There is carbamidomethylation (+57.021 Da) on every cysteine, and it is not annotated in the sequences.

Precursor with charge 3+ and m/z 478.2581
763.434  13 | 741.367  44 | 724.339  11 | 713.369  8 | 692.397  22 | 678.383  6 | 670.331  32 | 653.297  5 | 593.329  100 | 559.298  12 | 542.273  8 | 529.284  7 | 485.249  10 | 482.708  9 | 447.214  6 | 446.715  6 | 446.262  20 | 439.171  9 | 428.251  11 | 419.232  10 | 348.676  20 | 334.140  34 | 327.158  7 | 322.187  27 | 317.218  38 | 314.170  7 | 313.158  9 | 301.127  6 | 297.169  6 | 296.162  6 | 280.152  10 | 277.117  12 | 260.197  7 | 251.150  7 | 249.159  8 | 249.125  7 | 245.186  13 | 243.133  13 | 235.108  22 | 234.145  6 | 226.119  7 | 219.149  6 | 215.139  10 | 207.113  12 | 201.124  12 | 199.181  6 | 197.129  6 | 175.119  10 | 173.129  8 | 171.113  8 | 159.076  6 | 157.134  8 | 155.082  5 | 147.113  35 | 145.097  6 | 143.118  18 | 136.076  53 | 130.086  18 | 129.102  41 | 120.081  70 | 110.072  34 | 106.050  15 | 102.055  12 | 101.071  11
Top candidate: ALHYGQAVFEGLK, 99%
Mods: none
Chemical formula: C67H101N17O18
Monoisotopic mass: 1431.7510 Da
Mass error: +1.0 ppm
Bond coverage: 10 of 12
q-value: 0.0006
From protein: Branched-chain amino acid aminotransferase (GL50803_006184, E2RU99)
Position in protein: 52-64
Measured neutral mass: 1431.752 Da
Order not shown by the fragments: A1-H3
Fragment ions:
763.434  13 y7 | 741.367  44 b7 | 724.339  11 b7-NH3 | 713.369  8 a7 | 692.397  22 y6 | 678.383  6 ? | 670.331  32 b6 | 653.297  5 ? | 593.329  100 y5 | 559.298  12 ? | 542.273  8 b5 | 529.284  7 ? | 485.249  10 b4 | 482.708  9 ? | 447.214  6 ? | 446.715  6 ? | 446.262  20 y4 | 439.171  9 ? | 428.251  11 y4-H2O | 419.232  10 ? | 348.676  20 ? | 334.140  34 int FEG | 327.158  7 b6-NH3++ | 322.187  27 b3 | 317.218  38 y3 | 314.170  7 ? | 313.158  9 ? | 301.127  6 int HY | 297.169  6 y5++ | 296.162  6 ? | 280.152  10 ? | 277.117  12 int FE | 260.197  7 y2 | 251.150  7 int LH | 249.159  8 ? | 249.125  7 int FE-CO | 245.186  13 ? | 243.133  13 ? | 235.108  22 ? | 234.145  6 ? | 226.119  7 ? | 219.149  6 ? | 215.139  10 ? | 207.113  12 ? | 201.124  12 ? | 199.181  6 ? | 197.129  6 ? | 175.119  10 ? | 173.129  8 ? | 171.113  8 int AV | 159.076  6 ? | 157.134  8 a2 | 155.082  5 ? | 147.113  35 y1 | 145.097  6 ? | 143.118  18 int AV-CO | 136.076  53 Imm-Y | 130.086  18 y1-NH3 | 129.102  41 y1-H2O | 120.081  70 Imm-F | 110.072  34 Imm-H | 106.050  15 ? | 102.055  12 Imm-E | 101.071  11 Imm-Q

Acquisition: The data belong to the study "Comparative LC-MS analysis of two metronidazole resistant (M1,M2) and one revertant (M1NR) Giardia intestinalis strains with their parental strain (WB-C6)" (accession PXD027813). The biological source of the sample is Giardia lamblia ATCC 50803. Experimental condition: material: trophozoite cells; medium: TYI-S-33; strain: WB-C6; genotype: parental, metronidazole sensitive. The protease used was trypsin. These are HCD spectra acquired on Q Exactive Plus.